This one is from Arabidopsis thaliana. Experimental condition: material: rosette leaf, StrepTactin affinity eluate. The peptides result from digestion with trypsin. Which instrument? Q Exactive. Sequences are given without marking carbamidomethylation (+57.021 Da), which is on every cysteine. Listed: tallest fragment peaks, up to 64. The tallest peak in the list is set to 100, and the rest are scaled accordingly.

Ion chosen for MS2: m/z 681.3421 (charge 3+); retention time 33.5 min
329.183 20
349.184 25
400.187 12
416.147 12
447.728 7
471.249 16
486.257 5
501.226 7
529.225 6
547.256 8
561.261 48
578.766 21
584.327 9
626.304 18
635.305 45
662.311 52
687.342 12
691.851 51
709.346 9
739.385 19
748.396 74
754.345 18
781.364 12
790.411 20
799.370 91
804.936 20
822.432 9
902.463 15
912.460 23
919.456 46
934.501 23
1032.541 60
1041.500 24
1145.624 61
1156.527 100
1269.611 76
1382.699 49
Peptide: SSDGSILLIDEIHTPDSSR
Confidence: 99%
Alternative assignments: -
Mods: none
Monoisotopic mass: 2040.9964 Da
Precursor mass error: +4.0 ppm
Bond coverage: 11 of 18
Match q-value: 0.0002
Peak labels:
329.183 20 none
349.184 25 y3
400.187 12 y7 2+
416.147 12 b5-H2O
447.728 7 y8-H2O 2+
471.249 16 int(LIDE)
486.257 5 none
501.226 7 none
529.225 6 b6-H2O
547.256 8 none
561.261 48 y5
578.766 21 y10 2+
584.327 9 none
626.304 18 y11-H2O 2+
635.305 45 y11 2+
662.311 52 y6
687.342 12 none
691.851 51 y12 2+
709.346 9 none
739.385 19 y13-H2O 2+
748.396 74 y13 2+
754.345 18 none
781.364 12 y7-H2O
790.411 20 none
799.370 91 y7
804.936 20 y14 2+
822.432 9 none
902.463 15 none
912.460 23 y8
919.456 46 none
934.501 23 none
1032.541 60 none
1041.500 24 y9
1145.624 61 none
1156.527 100 y10
1269.611 76 y11
1382.699 49 y12